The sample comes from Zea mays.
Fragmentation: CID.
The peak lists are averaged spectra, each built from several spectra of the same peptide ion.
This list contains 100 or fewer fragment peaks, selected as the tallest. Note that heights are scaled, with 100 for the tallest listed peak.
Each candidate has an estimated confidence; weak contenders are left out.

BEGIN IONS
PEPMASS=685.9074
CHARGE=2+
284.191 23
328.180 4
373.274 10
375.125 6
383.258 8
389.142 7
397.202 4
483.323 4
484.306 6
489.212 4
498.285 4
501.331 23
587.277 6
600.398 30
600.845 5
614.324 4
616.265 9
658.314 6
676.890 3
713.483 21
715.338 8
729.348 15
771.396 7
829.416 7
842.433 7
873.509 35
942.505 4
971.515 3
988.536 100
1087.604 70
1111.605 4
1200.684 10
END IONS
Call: GLIVDC(cam)IVQLIK
Confidence: 99%
Competing matches: nothing close
Share of listed intensity explained: 85%
Backbone bonds with an ion: 9 of 11
Stretches of unproven order: G1-L2, I11-K12
Peak annotations: 284.191 (b3+) | 328.180 (IVD internal) | 373.274 (y3+) | 375.125 (VDC(cam) internal) | 383.258 (b4+) | 389.142 (DC(cam)I internal) | 483.323 (y4-H2O+) | 484.306 (y4-NH3+) | 498.285 (b5+) | 501.331 (y4+) | 600.398 (y5+) | 600.845 (y10++) | 658.314 (b6+) | 676.890 (parent-H2O++) | 713.483 (y6+) | 771.396 (b7+) | 873.509 (y7+) | 971.515 (y8-NH3+) | 988.536 (y8+) | 1087.604 (y9+) | 1111.605 (b10+) | 1200.684 (y10+)